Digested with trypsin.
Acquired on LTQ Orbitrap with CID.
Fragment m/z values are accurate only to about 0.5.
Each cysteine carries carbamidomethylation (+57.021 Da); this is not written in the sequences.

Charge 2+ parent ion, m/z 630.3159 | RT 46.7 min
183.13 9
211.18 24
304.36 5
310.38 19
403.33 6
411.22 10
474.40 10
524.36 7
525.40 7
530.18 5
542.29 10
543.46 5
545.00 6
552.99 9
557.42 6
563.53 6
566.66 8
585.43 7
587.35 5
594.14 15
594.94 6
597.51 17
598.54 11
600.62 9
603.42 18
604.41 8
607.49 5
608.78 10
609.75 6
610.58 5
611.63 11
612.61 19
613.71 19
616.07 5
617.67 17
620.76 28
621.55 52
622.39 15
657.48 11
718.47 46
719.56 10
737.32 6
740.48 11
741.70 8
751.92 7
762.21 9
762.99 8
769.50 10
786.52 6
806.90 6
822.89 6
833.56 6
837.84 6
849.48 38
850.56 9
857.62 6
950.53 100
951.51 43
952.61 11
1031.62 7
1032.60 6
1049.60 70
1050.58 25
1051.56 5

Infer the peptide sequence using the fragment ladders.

Converting the precursor at m/z 630.3159 (2+) to neutral mass gives 1258.617 Da.

With water plus a proton (19.018) as the starting point, the y ladder from the C-terminus reads:
y2 304.36: +285.34 = a gap consistent with E + R, or V + W
y3 403.33: +98.97 = V
y4 474.40: +71.07 = A
y5 603.42: +129.02 = E
y6 718.47: +115.05 = D
y7 849.48: +131.01 = M
y8 950.53: +101.05 = T
y9 1049.60: +99.07 = V
From the last y ion to the intact peptide (MH+): 210.02 = a gap consistent with L/I + P

b ladder, read from the N-terminal end, beginning with a proton (1.007):
b2 211.18: +210.17 = a gap consistent with L/I + P
b3 310.38: +99.20 = V
b4 411.22: +100.84 = T
b5 542.29: +131.07 = M
b6 657.48: +115.19 = D
b7 786.52: +129.04 = E
b8 857.62: +71.10 = A
Difference between MH+ less water and the last b ion: 383.99 = residues left unassigned

Reading, N- to C-terminus: <gap 210.17>VTMDEAV<gap 285.34> (unresolved stretches are given as masses).

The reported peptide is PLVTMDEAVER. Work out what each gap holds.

210.17 = PL (calculated 210.137)
285.34 = ER (calculated 285.144)
The peptide's calculated mass is 1258.623 Da.

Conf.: high, 99%
Ion assignments: y8 (950.53), y9 (1049.60), prec-H2O^2 (621.55), y6 (718.47), y8 13C (951.51), y7 (849.48), y9 13C (1050.58), b2 (211.18), b3 (310.38), y5 (603.42), b6 (657.48), y4 (474.40), b5 (542.29), b4 (411.22), y6 13C (719.56), a2 (183.13), y7 13C (850.56), y5 13C (604.41), b5-H2O (524.36), y9-H2O (1031.62), y5-H2O (585.43), y3 (403.33), b8 (857.62), b7 (786.52), y2 (304.36)